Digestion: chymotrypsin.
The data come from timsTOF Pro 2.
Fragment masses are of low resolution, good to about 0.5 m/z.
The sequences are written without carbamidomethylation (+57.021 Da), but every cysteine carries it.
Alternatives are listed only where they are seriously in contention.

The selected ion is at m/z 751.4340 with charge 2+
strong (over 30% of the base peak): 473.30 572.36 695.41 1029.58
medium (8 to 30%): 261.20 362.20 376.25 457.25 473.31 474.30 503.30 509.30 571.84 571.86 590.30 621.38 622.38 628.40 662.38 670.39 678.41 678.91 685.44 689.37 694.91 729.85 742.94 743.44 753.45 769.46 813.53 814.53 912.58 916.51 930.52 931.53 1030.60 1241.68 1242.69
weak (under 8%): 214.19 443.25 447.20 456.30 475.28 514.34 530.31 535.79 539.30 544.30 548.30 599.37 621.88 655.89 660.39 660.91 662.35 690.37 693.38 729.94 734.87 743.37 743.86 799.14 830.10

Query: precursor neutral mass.
The calculation (m/z − 1.00728) × 2 returns 1500.853 Da.

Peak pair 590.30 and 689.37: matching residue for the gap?
Observed 99.07, residue mass 99.07, matched to valine (V).

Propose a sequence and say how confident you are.
IFVDDVKLVPKTQ (0.99)

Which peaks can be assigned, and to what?
- 261.20: b2
- 376.25: y3
- 447.20: a4
- 456.30: y4-NH3
- 457.25: b4-H2O
- 473.30: y4
- 475.28: b4
- 514.34: y9++
- 571.86: y10++
- 572.36: y5
- 590.30: b5
- 621.38: y11++
- 678.41: b12++
- 685.44: y6
- 689.37: b6
- 690.37: b6 13C
- 694.91: y12++
- 813.53: y7
- 912.58: y8 or b8-H2O
- 930.52: b8
- 931.53: b8 13C
- 1029.58: b9
- 1030.60: b9 13C
- 1241.68: y11
- 1242.69: y11 13C